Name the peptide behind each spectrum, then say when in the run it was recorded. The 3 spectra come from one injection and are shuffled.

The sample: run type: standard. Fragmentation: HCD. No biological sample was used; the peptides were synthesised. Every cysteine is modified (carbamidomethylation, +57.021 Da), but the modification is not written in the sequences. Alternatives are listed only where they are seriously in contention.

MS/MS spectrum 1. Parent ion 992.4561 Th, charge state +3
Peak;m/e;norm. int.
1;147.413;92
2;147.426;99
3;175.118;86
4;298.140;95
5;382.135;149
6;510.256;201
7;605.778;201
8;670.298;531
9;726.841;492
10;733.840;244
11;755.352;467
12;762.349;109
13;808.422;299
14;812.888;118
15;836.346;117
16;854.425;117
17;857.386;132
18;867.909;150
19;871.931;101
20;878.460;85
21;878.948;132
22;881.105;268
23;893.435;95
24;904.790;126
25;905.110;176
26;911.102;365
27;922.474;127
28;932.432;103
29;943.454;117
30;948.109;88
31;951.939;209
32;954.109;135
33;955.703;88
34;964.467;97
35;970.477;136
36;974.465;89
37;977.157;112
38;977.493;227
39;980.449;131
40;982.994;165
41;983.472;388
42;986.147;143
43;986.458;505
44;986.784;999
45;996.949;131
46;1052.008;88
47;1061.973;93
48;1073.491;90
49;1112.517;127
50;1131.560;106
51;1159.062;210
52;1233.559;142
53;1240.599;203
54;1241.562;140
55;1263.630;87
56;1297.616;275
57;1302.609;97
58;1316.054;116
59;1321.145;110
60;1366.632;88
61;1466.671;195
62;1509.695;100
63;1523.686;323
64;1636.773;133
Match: DEHNYTLSIHELGPQEEESTGVSFEK
Certainty: 99%
Assignments:
510.26: y_4
854.43: y_8
983.47: y_9
1112.52: y_10
1241.56: y_11
1466.67: y_13
733.84: y_13++
1523.69: y_14
762.35: y_14++
1636.77: y_15
951.94: y_17++
1052.01: y_19++
1159.06: y_21++
1240.60: y_22++
1297.62: y_23++
911.10: y_24+++
954.11: y_25+++
382.14: b_3
1073.49: b_9
605.78: b_10++
670.30: b_11++
726.84: b_12++
1509.70: b_13
755.35: b_13++
867.91: b_15++
932.43: b_16++
996.95: b_17++
1233.56: b_22++
986.46: precursor-H2O+++
986.78: precursor-NH3+++
RT: 37.4 min

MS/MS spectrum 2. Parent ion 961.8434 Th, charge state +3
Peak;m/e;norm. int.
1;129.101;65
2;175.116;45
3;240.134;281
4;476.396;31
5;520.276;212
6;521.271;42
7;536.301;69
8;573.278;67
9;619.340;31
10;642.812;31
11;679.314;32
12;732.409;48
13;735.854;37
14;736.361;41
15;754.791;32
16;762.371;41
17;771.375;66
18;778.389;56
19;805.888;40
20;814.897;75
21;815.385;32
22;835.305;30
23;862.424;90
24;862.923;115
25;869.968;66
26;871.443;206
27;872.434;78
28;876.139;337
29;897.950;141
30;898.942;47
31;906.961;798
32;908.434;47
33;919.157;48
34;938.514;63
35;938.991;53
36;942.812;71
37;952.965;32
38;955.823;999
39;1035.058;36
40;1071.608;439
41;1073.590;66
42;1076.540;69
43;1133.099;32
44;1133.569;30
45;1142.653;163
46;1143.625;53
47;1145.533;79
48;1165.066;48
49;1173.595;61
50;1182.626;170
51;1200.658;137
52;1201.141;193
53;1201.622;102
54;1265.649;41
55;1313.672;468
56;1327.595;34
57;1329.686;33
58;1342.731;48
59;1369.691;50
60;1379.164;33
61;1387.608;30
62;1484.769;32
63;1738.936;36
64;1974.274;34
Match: EKPEPEQGLHPDLASLAPLEIVPFEK
Certainty: 99%
Assignments:
520.28: y_4
619.34: y_5
1071.61: y_9
536.30: y_9++
1142.65: y_10
1342.73: y_12
1738.94: y_16
869.97: y_16++
938.51: y_17++
1200.66: y_22++
1313.67: y_24++
1145.53: b_10
573.28: b_10++
679.31: b_12++
735.85: b_13++
771.38: b_14++
814.90: b_15++
871.44: b_16++
906.96: b_17++
1076.54: b_20++
1133.10: b_21++
1182.63: b_22++
129.10: y_1-H2O
1143.63: y_21-NH3++
240.13: b_2-H2O
762.37: b_14-H2O++
805.89: b_15-H2O++
862.42: b_16-H2O++
862.92: b_16-NH3++
897.95: b_17-H2O++
1173.60: b_22-H2O++
955.82: precursor-H2O+++
736.36: b_13++ isotope
RT: 51.0 min

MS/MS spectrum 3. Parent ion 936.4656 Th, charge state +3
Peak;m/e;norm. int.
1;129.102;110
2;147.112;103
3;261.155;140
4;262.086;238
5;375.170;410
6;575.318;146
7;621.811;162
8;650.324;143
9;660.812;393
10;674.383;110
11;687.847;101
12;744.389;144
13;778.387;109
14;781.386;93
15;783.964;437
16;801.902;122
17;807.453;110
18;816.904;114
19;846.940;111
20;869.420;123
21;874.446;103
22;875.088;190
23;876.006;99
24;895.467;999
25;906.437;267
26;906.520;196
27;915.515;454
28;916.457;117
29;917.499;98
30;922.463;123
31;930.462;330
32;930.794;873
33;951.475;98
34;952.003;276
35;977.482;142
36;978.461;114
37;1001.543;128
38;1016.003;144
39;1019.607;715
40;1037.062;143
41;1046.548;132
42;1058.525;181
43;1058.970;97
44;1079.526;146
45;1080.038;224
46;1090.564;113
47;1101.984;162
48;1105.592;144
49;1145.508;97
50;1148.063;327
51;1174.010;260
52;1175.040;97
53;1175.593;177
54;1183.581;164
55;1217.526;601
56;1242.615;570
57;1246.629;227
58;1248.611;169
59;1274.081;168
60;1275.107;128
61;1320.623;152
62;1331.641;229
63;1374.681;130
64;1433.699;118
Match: ALQEAHQQALDDLQAEEDKVNSLNK
Certainty: 99%
Assignments:
147.11: y_1
261.16: y_2
575.32: y_5
674.38: y_6
917.50: y_8
1046.55: y_9
1175.59: y_10
1246.63: y_11
1374.68: y_12
687.85: y_12++
744.39: y_13++
801.90: y_14++
951.48: y_17++
1079.53: y_19++
1148.06: y_20++
1183.58: y_21++
875.09: y_23+++
650.32: b_6
778.39: b_7
906.44: b_8
977.48: b_9
1090.56: b_10
1320.62: b_12
660.81: b_12++
1433.70: b_13
781.39: b_14++
816.90: b_15++
129.10: y_1-H2O
930.46: precursor-H2O+++
930.79: precursor-NH3+++
RT: 36.3 min